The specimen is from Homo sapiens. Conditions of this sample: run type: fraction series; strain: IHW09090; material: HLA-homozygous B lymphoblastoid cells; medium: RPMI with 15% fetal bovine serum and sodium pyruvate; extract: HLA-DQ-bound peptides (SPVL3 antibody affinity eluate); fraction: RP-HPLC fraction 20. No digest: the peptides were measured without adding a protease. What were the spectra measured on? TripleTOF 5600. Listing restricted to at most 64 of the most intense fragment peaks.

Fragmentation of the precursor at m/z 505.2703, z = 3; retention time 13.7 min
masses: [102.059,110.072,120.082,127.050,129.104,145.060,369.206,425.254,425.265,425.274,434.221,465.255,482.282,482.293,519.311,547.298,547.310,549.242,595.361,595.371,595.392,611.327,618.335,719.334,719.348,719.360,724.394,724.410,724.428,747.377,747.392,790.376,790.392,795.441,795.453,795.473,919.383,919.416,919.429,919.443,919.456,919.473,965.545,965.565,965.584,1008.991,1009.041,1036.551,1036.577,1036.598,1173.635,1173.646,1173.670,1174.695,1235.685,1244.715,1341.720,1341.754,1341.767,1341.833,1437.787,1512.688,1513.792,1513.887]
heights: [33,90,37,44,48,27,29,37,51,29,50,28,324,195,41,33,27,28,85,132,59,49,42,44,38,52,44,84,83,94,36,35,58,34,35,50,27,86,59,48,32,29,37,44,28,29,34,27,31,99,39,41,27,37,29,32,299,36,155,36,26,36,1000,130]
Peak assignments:
y(3): 425.265
y(4): 482.282
y(5): 595.371
y(6): 724.410
y(7): 795.453
y(9): 965.545
y(10): 1036.598
y(11): 1173.646
y(13): 1341.754
b(6): 549.242
b(8): 719.348
b(9): 790.392
b(10): 919.429
y(4)-NH3: 465.255
a(2): 145.060
p: 1513.792
internal-PAHAGL: 547.298
immonium H: 110.072
Potential peptides: {"GDPAHAGLAELGHRL": 0.99}
Molecular formula: C65H104N22O20
Calculated mass: 1512.7797 Da
Error: +6.2 ppm
Intensity explained: 46%
Protein match: Pre-B-cell leukemia transcription factor-interacting protein 1 (PBXIP1, Q96AQ6)
Order not shown by the fragments: G1-D2, P3-A4, G7-L8, H13-L15